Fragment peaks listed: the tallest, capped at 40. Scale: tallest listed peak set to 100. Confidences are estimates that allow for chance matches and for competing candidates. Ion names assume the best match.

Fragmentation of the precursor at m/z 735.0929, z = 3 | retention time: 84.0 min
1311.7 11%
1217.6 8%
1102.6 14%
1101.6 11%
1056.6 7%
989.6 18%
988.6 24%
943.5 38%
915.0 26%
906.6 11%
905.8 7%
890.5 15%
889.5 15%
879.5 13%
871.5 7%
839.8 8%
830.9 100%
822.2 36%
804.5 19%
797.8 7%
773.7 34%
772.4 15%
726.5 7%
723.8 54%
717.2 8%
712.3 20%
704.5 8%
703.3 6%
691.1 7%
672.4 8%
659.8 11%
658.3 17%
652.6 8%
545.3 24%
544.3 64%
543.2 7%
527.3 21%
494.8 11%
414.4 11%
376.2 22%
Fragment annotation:
376.2: y1 +K[TMT6plex]
544.3: y3 +PA
772.4: y5 +NN
1102.6: y8 +DSQ
889.5: b6
988.6: b7 +V
1101.6: b8 +L
652.6: b10(2+) +DS
773.7: b12(2+) +QN
830.9: b13(2+) +N
915.0: b15(2+) +PA
527.3: y3-NH3
871.5: b6-H2O
494.8: b7(2+) or y7(2+)
658.3: y4 or y10(2+)
989.6: b7 iso1
Likeliest peptide: [TMT6plex]-LGYNLVVLDSQNNPAK[TMT6plex] - 0.99
Chemical formula: C93[13C]8H165N23[15N]2O29; Explained intensity: 54%; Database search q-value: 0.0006; Protein match: Ribose import binding protein RbsB (rbsB, P02925); Location: 55-70; Species: Escherichia coli; Residues the ladder does not order: L1-V6, D9-S10, P14-A15

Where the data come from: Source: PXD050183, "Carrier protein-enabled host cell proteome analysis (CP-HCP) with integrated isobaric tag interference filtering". Biological source: Escherichia coli. DH5-alpha E. coli grown in LB, lysed, trypsin-digested, TMT-labelled and multiplexed with varying carrier proteome and BSA; analysed on Orbitrap Fusion by data-dependent MS2 or SPS-MS3 with real-time search. The peptides result from digestion with trypsin. Fragmentation: CID; instrument: Orbitrap Fusion. Fragment m/z values are accurate only to about 0.5.